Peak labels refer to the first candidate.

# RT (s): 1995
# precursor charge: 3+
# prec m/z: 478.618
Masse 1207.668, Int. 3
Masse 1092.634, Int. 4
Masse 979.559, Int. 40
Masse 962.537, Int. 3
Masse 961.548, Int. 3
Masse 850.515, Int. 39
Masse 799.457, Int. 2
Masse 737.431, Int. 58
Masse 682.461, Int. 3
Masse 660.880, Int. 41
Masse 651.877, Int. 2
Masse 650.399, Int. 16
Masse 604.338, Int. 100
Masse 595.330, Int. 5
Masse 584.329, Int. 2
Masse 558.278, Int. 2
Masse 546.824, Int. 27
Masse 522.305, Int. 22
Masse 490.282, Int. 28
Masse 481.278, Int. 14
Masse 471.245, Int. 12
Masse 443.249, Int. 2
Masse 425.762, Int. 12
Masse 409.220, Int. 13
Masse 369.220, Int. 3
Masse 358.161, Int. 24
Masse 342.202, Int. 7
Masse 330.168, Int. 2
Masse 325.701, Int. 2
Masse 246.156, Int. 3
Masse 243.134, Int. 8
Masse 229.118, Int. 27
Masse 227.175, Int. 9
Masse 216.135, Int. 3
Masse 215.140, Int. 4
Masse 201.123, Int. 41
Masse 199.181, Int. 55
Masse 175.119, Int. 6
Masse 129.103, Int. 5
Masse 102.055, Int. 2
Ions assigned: 175.119: y1, 246.156: y2, 409.220: y3, 522.305: y4, 650.399: y5, 325.701: y5++, 737.431: y6, 369.220: y6++, 850.515: y7, 425.762: y7++, 979.559: y8, 490.282: y8++, 1092.634: y9, 546.824: y9++, 1207.668: y10, 604.338: y10++, 660.880: y11++, 227.175: b2, 342.202: b3, 584.329: b5, 961.548: y8-H2O, 962.537: y8-NH3, 481.278: y8-H2O++, 595.330: y10-H2O++, 651.877: y11-H2O++, 199.181: a2, 201.123: int(LS), 215.140: int(IE-CO), 216.135: int(SK), 229.118: int(ID), 243.134: int(IE), 330.168: int(ELS), 358.161: int(DIE), 443.249: int(IELS), 471.245: int(IDIE), 102.055: immonium E
Possible sequences:
1. IIDIELSKLYAR [firm, 99%]
Modified residues: none; Molecular formula: C66H112N16O19; Calculated monoisotopic mass: 1432.8290 Da; Matched intensity: 98%; Bonds covered: 11 of 11; Organism: Cellulophaga lytica; Precursor neutral mass: 1432.832 Da; Order not fixed by the main ion series: none

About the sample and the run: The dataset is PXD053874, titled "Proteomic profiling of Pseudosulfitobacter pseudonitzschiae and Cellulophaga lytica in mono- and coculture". Species in the dataset: Cellulophaga lytica and Pseudosulfitobacter pseudonitzschiae. Conditions of this sample: material: cells from agar colonies; medium: RMAR agar (1.2% agar). Digestion was done with trypsin. MS2 spectra: HCD, acquired on Orbitrap Exploris 480.